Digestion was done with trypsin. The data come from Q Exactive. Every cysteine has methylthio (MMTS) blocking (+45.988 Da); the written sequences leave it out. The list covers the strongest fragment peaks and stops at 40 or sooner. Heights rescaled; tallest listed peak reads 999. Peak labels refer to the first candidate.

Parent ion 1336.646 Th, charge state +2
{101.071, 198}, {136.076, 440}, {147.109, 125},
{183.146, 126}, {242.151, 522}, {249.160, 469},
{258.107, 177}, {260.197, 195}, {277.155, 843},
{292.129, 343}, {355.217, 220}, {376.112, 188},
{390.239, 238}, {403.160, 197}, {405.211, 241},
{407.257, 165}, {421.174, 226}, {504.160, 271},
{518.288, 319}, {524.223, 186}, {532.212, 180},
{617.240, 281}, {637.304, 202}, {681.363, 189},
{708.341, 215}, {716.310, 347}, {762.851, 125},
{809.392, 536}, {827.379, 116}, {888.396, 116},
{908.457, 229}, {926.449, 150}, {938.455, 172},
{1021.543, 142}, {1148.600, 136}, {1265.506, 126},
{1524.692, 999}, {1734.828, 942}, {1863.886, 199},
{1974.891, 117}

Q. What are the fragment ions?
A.
* 260.20 = y_2
* 524.22 = y_4
* 637.30 = y_5
* 708.34 = y_6
* 809.39 = y_7
* 908.46 = y_8
* 1021.54 = y_9
* 1524.69 = y_13
* 762.85 = y_13++
* 1734.83 = y_15
* 277.16 = b_2
* 390.24 = b_3
* 681.36 = b_5
* 938.46 = b_7
* 1148.60 = b_9
* 1863.89 = b_15
* 1974.89 = y_17-NH3
* 249.16 = a_2
* 242.15 = internal LQ
* 258.11 = internal QE
* 292.13 = internal QY
* 403.16 = internal YQE-H2O
* 405.21 = internal LQY
* 421.17 = internal YQE
* 504.16 = internal PCEQ
* 617.24 = internal PCEQL
* 716.31 = internal PCEQLV
* 101.07 = Imm-Q
* 136.08 = Imm-Y

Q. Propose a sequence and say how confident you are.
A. {"YLLQYQEPIPCEQLVTALCDIK": 0.99}

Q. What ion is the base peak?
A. mz=1524.692; ion=y_13; description=the last 13 residues (PCEQLVTALCDIK), charge 1+

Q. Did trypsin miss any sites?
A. It has none.